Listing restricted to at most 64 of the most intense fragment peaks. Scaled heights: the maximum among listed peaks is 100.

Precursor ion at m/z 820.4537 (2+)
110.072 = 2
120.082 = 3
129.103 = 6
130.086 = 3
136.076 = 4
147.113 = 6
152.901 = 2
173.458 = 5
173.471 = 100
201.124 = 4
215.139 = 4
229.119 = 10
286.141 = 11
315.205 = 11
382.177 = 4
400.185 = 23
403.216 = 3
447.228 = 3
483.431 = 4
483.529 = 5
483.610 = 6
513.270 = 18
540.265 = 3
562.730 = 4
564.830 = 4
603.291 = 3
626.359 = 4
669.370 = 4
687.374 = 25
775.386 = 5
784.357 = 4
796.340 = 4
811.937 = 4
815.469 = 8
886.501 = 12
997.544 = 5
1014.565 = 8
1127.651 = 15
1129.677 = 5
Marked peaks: 147.113 = y(1) +K, 315.205 = y(3) +PA, 687.374 = y(7), 815.469 = y(8) +K, 886.501 = y(9) +A, 1014.565 = y(10) +Q, 1127.651 = y(11) +L, 229.119 = b(2) +(fo)-SL, 286.141 = b(3) +G, 400.185 = b(4) +N, 513.270 = b(5) +I, 626.359 = b(6) +L, 129.103 = y(1)-H2O, 130.086 = y(1)-NH3, 997.544 = y(10)-NH3, 669.370 = y(13)-NH3²⁺, 382.177 = b(4)-H2O, 201.124 = a(2), 811.937 = precursor-NH3²⁺
Plausible peptides:
1. (fo)-SLGNILQAKPTSSPAK [0.85]
Elemental formula: C71H122N20O24
Matched intensity: 51%
Cleavages seen: 10 of 15
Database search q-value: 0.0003
Protein match: Treacle protein (TCOF1, Q13428)

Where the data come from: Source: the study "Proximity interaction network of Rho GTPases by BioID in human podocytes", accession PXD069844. Sample source (organism): Homo sapiens. Conditions of this sample: material: immortalized podocytes, streptavidin pulldown; treatment: BioID bait Rac1; genotype: wild type. Digestion enzyme: trypsin. Instrument | Orbitrap Fusion.